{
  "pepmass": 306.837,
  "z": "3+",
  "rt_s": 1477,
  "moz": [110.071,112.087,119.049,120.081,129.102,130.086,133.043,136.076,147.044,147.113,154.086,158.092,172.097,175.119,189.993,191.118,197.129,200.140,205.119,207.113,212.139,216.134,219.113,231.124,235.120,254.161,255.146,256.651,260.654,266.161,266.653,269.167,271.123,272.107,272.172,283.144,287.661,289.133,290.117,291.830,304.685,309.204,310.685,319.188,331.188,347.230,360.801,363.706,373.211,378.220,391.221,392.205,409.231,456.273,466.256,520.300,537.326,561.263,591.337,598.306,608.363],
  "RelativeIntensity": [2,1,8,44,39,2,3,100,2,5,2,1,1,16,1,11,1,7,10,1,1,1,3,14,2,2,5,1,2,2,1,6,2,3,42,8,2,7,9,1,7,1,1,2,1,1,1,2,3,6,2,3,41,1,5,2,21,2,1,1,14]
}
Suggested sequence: YFAKHPR
Estimated probability: 99%
PTMs: none
Formula: C44H63N13O9
Calculated mass: 917.4872 Da
Matched intensity: 74%
Cleavages seen: 6 of 6
Observed mass: 917.489 Da
Order not fixed by the main ion series: none
Annotated peaks:
imm H	110.071
imm R-17	112.087
imm F	120.081
imm Y	136.076
y_1-17	158.092
y_1	175.119
int. FA-28	191.118
int. AK	200.140
y_3^2	205.119
int. FA	219.113
int. HP	235.120
y_2-18	254.161
y_2-17	255.146
y_4-17^2	260.654
int. KH	266.161
y_4^2	269.167
y_2	272.172
a_2	283.144
y_5^2	304.685
y_6^2	378.220
y_3-18	391.221
y_3-17	392.205
y_3	409.231
y_4-17	520.300
y_4	537.326
y_5-17	591.337
y_5	608.363

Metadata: Organism(s): Homo sapiens. Experimental condition: clinical group: histologically normal; time: adult; material: gallbladder; extract: basic reversed-phase peptide fractionation; method: basic reversed-phase fractionation, LTQ Orbitrap Elite; fraction: 04. Peptides were generated by digestion with trypsin. The experiment used HCD for fragmentation.